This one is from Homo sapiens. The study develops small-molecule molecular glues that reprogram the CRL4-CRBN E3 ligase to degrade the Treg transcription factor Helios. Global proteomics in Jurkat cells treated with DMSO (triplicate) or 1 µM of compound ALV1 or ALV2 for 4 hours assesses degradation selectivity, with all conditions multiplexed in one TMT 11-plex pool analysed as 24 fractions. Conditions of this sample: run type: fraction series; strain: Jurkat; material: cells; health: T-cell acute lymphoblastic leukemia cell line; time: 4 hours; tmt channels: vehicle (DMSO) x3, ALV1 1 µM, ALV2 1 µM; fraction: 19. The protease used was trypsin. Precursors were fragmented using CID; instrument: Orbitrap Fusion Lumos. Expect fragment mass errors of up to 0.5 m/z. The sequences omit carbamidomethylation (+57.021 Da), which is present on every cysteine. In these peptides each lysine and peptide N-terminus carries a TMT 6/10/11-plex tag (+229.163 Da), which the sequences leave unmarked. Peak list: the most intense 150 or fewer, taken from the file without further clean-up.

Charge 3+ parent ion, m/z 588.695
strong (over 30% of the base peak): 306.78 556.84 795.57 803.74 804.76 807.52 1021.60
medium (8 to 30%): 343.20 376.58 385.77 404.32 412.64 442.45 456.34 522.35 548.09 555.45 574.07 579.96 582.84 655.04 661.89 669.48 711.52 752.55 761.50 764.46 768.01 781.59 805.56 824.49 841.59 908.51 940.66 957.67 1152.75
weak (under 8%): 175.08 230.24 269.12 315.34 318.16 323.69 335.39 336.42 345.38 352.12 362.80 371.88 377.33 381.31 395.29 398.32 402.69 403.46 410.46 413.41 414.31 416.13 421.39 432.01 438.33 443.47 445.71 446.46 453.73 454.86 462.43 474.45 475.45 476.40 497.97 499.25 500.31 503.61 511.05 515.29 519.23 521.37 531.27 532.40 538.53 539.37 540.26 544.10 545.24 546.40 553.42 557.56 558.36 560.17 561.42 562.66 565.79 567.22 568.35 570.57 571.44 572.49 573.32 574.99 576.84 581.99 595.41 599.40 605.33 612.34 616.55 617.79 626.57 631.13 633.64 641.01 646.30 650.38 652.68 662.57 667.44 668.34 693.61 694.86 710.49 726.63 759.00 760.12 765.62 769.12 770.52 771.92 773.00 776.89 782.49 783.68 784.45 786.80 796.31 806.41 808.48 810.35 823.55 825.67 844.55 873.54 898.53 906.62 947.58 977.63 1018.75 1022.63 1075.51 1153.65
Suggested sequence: LVLNTAVPDRLPAR
Assignment confidence: 99%
Other possibilities: nothing close
Source protein: Cell division control protein 6 homolog (CDC6, Q99741); Species: Homo sapiens; Observed mass: 1763.063 Da; Stretches of unproven order: L1-V2, P8-D9, P12-A13
Peaks accounted for: 175.08 = y1, 343.20 = y3, 456.34 = y4, 612.34 = y5, 306.78 = y5++, 824.49 = y7, 412.64 = y7++, 605.33 = y11++, 661.89 = y12++, 442.45 = b2, 555.45 = b3, 669.48 = b4, 770.52 = b5, 385.77 = b5++, 841.59 = b6, 940.66 = b7, 1152.75 = b9, 655.04 = b10++, 795.57 = b13++, 438.33 = y4-H2O, 595.41 = y5-NH3, 807.52 = y7-NH3, 752.55 = b5-H2O, 823.55 = b6-H2O, 414.31 = a2, 711.52 = y13++ or b11++, 582.84 = parent-H2O+++, 443.47 = b2 isotope, 808.48 = y7-NH3 isotope, 825.67 = y7 isotope, 1153.65 = b9 isotope